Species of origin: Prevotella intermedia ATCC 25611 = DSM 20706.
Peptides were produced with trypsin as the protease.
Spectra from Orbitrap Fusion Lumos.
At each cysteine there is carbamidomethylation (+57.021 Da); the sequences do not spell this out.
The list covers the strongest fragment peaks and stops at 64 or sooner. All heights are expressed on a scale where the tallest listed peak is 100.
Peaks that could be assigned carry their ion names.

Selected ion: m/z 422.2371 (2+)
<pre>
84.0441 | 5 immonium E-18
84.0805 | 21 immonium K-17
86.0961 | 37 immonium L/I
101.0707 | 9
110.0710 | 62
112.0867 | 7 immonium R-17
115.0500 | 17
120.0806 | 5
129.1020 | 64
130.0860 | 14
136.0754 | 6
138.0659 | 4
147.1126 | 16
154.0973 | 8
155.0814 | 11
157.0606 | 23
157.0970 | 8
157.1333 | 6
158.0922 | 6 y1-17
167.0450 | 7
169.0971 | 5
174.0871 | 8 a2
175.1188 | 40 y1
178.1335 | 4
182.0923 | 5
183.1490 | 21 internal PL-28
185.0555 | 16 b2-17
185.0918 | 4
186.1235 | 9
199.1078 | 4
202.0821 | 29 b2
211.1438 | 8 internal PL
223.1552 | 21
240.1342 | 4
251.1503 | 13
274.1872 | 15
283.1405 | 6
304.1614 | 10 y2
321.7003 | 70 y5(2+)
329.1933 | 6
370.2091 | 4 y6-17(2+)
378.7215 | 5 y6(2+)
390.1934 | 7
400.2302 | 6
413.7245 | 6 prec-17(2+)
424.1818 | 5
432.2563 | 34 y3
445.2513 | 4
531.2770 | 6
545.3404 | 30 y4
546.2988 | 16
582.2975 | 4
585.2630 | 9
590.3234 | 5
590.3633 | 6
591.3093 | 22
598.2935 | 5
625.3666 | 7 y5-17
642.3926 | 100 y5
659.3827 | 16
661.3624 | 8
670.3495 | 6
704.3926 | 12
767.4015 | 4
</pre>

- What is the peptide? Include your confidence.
  SNPLKER
Probability correct: 99%

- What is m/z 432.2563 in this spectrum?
  Peak at m/z 432.2563, assigned y3: the last 3 residues (KER), charge 1+.